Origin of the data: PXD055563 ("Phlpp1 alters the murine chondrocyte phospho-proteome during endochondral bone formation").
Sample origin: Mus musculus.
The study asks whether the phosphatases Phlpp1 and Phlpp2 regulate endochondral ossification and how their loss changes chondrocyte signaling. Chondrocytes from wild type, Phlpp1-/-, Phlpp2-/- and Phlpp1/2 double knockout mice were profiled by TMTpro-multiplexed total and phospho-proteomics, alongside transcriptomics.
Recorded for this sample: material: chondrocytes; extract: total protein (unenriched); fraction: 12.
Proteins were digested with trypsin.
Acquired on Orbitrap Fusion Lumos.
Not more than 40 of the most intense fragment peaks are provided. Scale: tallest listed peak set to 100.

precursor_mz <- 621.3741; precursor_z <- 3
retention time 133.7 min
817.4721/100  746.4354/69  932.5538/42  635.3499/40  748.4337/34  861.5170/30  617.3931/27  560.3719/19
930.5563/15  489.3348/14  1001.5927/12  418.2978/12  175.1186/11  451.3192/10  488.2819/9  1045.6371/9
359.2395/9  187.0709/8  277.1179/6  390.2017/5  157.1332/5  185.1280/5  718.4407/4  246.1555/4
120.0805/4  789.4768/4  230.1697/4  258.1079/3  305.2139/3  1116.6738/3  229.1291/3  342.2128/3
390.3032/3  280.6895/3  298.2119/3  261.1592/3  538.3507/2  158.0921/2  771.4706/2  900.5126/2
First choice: [+304.2071]-IAAGEAIALLFELAR - 99%
Mods: a TMTpro tag on the N-terminus; Theoretical neutral mass: 1861.0998 Da; Precursor error: +0.4 ppm; Explained intensity: 96%; Bond coverage: 14 of 14; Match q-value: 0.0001; From protein: Interferon-related developmental regulator 2 (Ifrd2, Q9D8U0); Location: 277-291; Neutral mass: 1861.100 Da
Fragment assignments:
m/z 175.1186: y1
m/z 246.1555: y2
m/z 359.2395: y3
m/z 488.2819: y4
m/z 635.3499: y5
m/z 748.4337: y6
m/z 861.5170: y7
m/z 932.5538: y8
m/z 1045.6371: y9
m/z 1116.6738: y10
m/z 418.2978: b1
m/z 489.3348: b2
m/z 560.3719: b3
m/z 617.3931: b4
m/z 746.4354: b5
m/z 817.4721: b6
m/z 930.5563: b7
m/z 1001.5927: b8
m/z 158.0921: y1-NH3
m/z 229.1291: y2-NH3
m/z 342.2128: y3-NH3
m/z 390.3032: a1
m/z 718.4407: a5
m/z 789.4768: a6
m/z 157.1332: AI-CO internal
m/z 185.1280: AI internal
m/z 187.0709: GE internal
m/z 258.1079: AGE internal
m/z 261.1592: LF internal
m/z 277.1179: FE internal
m/z 298.2119: IAL internal
m/z 390.2017: LFE internal
m/z 120.0805: immonium F
m/z 305.2139: tag ion